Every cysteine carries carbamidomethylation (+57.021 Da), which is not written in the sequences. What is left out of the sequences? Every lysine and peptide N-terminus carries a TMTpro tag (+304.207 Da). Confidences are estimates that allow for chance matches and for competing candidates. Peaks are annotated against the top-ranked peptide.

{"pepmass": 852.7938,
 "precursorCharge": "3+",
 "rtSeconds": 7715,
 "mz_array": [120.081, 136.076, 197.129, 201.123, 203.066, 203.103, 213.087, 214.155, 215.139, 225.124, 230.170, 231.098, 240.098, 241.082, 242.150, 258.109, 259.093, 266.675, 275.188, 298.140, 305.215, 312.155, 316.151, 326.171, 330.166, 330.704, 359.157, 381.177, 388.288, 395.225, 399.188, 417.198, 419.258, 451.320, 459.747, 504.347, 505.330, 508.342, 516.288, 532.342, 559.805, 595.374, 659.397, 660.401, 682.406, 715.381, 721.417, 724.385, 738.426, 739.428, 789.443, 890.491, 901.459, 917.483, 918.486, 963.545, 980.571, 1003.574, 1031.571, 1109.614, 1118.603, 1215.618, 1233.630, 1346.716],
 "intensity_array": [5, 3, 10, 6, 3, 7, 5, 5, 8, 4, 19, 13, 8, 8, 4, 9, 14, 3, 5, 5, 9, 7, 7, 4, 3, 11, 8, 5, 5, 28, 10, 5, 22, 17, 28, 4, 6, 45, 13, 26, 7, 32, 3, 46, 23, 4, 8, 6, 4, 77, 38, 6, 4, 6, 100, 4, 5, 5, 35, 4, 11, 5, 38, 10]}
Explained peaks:
451.32,y1 +K
508.34,y2 +G
595.37,y3 +S
682.41,y4 +S
739.43,y5 +G
980.57,y7 +QL
1109.61,y8 +E
419.26,b1 +N
532.34,b2 +L
660.40,b3 +Q
789.44,b4 +E
918.49,b5 +E
1031.57,b6 +I
1118.60,b7 +S
1233.63,b8 +D
1346.72,b9 +L
721.42,y5-H2O
963.55,y7-NH3
901.46,b5-NH3
1215.62,b8-H2O
504.35,a2
890.49,a5
1003.57,a6
197.13,int. LT-H2O
201.12,int. IS
203.07,int. SD
203.10,int. TE-CO
213.09,int. TE-H2O
214.16,int. LQ-CO
215.14,int. LT
231.10,int. TE
240.10,int. QE-H2O
241.08,int. EE-H2O
242.15,int. LQ
258.11,int. QE
259.09,int. EE
298.14,int. ISD-H2O
312.16,int. EIS-H2O
316.15,int. ISD
330.17,int. EIS
359.16,int. TEQ
417.20,int. SDLT
305.22,tag ion
First choice: NLQEEISDLTEQLGSSGK (99%)
Chemical formula: C96[13C]14H184N24[15N]4O40
Calculated mass: 2555.3576 Da
Precursor error: +0.8 ppm
Intensity explained: 80%
Cleavages seen: 16 of 17
Source protein: Myosin-7 (MYH7, P12883)
Residues whose order the peaks leave open: Q12-L13

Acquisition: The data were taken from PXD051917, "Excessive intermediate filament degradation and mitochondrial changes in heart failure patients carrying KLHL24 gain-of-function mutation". This sample is of Homo sapiens origin. Protease for the digest: trypsin. The fragmentation method was HCD, and the measurements were made on Orbitrap Exploris 480.